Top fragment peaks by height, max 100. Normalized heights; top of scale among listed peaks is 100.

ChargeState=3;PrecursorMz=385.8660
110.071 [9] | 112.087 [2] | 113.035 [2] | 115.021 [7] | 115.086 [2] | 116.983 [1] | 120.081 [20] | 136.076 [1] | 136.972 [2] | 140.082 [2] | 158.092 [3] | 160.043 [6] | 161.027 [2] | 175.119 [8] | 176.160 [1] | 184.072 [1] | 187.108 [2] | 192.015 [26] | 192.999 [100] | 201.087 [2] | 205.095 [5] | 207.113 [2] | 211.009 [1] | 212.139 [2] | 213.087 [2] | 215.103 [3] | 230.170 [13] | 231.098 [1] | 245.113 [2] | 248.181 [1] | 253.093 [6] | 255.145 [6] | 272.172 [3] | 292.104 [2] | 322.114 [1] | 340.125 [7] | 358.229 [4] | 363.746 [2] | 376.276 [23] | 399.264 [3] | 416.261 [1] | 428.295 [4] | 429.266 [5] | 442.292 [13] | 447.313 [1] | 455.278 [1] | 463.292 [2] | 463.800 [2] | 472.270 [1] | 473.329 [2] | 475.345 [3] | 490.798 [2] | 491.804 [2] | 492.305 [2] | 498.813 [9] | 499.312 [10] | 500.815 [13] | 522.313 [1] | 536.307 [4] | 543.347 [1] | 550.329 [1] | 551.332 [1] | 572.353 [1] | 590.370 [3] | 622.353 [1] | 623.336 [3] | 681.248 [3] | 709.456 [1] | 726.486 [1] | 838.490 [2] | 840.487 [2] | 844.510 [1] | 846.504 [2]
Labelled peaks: {"110.071": "imm(H)", "230.170": "whole tag", "253.093": "b2", "322.114": "b3-H2O", "340.125": "b3", "376.276": "y1", "475.345": "y2", "590.370": "y3", "681.248": "b6"}
Match: HDSPEDVK[TMT6plex]
P(correct): 0.70
Measured neutral mass: 1154.576 Da

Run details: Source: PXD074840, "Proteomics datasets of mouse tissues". Sample species: Mus musculus. The sample: strain: C57BL/6N; sex: male and female mixed in TMT set. Protein cleavage by trypsin. Spectra from Orbitrap Exploris 240, fragmentation method HCD.